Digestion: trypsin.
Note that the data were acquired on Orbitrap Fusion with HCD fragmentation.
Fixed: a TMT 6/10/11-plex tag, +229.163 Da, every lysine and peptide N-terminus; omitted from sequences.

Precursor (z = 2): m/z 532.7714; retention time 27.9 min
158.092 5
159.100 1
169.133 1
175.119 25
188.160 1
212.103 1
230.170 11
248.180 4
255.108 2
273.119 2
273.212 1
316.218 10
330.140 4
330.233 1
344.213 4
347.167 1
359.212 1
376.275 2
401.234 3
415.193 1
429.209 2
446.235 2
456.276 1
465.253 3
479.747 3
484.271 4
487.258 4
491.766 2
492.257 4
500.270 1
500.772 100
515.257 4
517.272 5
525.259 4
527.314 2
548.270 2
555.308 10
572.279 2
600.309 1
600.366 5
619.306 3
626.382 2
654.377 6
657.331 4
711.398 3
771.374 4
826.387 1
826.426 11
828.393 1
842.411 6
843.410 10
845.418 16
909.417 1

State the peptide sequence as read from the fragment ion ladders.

For the precursor at m/z 532.7714 in charge state 2+, the neutral mass is 1063.528 Da.

y ions read from the C-terminal end; the starting point is water plus a proton (19.018):
y1 175.119: +156.101 = R
y3 347.167: +172.048 = a mass that would fit D + G
y4 446.235: +99.068 = V
y5 517.272: +71.037 = A
MH+ exceeds the last y ion by 547.26, corresponding to an open gap

Reading from the N-terminal end, the b series starts at a proton (1.007):
b1 344.213: +343.206 = N with the terminal +229.16
b2 401.234: +57.021 = G
b3 548.270: +147.036 = M(+15.99)
b4 619.306: +71.036 = A

Combined: NGM(ox)AV(172.048 Da)R. These steps give only the mass of each gap.

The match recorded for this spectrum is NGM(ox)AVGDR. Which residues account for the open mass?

- GD: calculated 172.048, observed 172.048
Total: 1063.528 Da calculated, 1063.528 Da from the precursor.

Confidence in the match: 99%
Fragment ions:
- 500.772: precursor-CH4SO²⁺
- 175.119: y1
- 230.170: cleaved tag
- 826.426: b7-CH4SO
- 316.218: a1
- 555.308: b4-CH4SO
- 654.377: b5-CH4SO
- 517.272: y5
- 158.092: y1-NH3
- 330.140: y3-NH3
- 484.271: b3-CH4SO
- 344.213: b1
- 657.331: y7-CH4SO
- 401.234: b2
- 619.306: b4
- 711.398: b6-CH4SO
- 273.119: y2-NH3
- 548.270: b3
- 446.235: y4
- 429.209: y4-NH3
- 347.167: y3
- 600.309: y6-CH4SO